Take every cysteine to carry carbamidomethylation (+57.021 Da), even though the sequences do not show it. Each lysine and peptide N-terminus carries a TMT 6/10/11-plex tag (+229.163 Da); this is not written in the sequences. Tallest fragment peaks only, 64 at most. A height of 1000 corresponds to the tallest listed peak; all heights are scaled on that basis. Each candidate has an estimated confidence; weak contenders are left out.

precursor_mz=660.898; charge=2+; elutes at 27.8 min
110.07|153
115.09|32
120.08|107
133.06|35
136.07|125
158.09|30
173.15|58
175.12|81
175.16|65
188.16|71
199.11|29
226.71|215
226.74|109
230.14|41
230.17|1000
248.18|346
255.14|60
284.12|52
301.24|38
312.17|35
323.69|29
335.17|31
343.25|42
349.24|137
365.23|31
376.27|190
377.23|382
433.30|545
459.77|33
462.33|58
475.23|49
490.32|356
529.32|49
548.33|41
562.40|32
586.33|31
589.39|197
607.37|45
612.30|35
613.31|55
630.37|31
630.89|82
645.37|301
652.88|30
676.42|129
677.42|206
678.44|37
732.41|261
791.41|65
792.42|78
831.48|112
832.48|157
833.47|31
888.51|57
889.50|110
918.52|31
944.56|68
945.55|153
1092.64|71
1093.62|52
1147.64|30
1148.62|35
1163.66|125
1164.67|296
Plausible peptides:
#1 FLVSPDGK (99%)
Modified residues: only the fixed ones
Formula: C56[13C]8H103N11[15N]2O16
Bond coverage: 7 of 7
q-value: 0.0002
Precursor neutral mass: 1319.781 Da
Residues the ladder does not order: none
Peak assignments: 376.27 [y(1)], 433.30 [y(2)], 548.33 [y(3)], 645.37 [y(4)], 732.41 [y(5)], 831.48 [y(6)], 944.56 [y(7)], 377.23 [b(1)], 490.32 [b(2)], 589.39 [b(3)], 676.42 [b(4)], 888.51 [b(6)], 349.24 [a(1)], 462.33 [a(2)], 120.08 [imm. F], 230.17 [tag ion]

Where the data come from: The sample comes from Arabidopsis thaliana. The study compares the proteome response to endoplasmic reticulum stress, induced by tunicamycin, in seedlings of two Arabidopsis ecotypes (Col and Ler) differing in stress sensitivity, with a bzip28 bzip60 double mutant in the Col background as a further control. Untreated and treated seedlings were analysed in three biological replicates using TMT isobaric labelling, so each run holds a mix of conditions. Recorded for this sample: material: whole seedlings. Protease for the digest: trypsin. The fragmentation method was HCD, and the measurements were made on Q Exactive.